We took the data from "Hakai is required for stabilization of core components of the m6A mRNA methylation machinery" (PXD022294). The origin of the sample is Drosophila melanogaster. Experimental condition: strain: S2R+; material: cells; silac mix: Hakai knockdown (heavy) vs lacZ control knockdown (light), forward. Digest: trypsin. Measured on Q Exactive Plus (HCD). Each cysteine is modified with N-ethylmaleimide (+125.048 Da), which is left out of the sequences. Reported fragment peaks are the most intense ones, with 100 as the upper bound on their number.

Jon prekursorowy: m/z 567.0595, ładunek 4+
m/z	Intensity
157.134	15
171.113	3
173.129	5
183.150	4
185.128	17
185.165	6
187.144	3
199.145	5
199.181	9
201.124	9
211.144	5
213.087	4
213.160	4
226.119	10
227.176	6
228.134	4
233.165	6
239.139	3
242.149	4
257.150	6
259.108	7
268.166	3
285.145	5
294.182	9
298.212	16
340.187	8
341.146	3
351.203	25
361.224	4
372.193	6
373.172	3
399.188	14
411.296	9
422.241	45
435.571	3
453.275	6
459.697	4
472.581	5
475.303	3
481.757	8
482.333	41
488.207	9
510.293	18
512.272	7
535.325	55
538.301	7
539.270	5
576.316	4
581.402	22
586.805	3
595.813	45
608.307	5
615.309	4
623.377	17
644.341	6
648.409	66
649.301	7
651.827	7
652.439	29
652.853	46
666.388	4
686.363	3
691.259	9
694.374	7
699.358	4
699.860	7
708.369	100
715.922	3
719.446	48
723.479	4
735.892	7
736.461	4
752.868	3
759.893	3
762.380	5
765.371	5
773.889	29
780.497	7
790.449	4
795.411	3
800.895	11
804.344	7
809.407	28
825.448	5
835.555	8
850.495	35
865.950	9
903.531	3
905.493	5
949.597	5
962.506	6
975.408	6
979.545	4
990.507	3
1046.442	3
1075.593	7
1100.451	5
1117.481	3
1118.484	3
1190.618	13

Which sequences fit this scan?
LSGDKNPLHIDPQMALLAGFK
Reliability: near certain

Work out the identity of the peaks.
{"y2 +FK": 294.182, "y3 +G": 351.203, "y4 +A": 422.241, "y5 +L": 535.325, "y5++": 268.166, "y6 +L": 648.409, "y7 +A": 719.446, "y8 +M": 850.495, "b2 +LS": 201.124, "b4 +GD": 373.172, "b6 +KN": 615.309, "b8 +PL": 825.448, "b9 +H": 962.506, "b9++": 481.757, "b10 +I": 1075.593, "b10++": 538.301, "b11 +D": 1190.618, "b11++": 595.813, "b12++ +P": 644.341, "b13++ +Q": 708.369, "b13+++": 472.581, "b14++ +M": 773.889, "b15++ +A": 809.407, "b16++ +L": 865.950, "b11-H2O++": 586.805, "b13-H2O++": 699.358, "b13-NH3++": 699.860, "b14-NH3++": 765.371, "b15-NH3++": 800.895, "a2": 173.129, "internal-AL-CO": 157.134, "internal-PL-CO": 183.150, "internal-AL": 185.128, "internal-LL-CO": 199.181, "internal-PL": 211.144, "internal-DP": 213.087, "internal-PQ": 226.119, "internal-LL": 227.176, "internal-LAG": 242.149, "internal-ALL": 298.212, "internal-DPQ": 341.146, "internal-PLHID": 576.316}

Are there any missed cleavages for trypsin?
1, located after K5.

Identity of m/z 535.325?
The ion y5 accounts for m/z 535.325: the last 5 residues (LAGFK), charge 1+.

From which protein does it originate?
Peroxisomal multifunctional enzyme type 2 (Mfe2, Q9VXJ0), residues 493 to 513.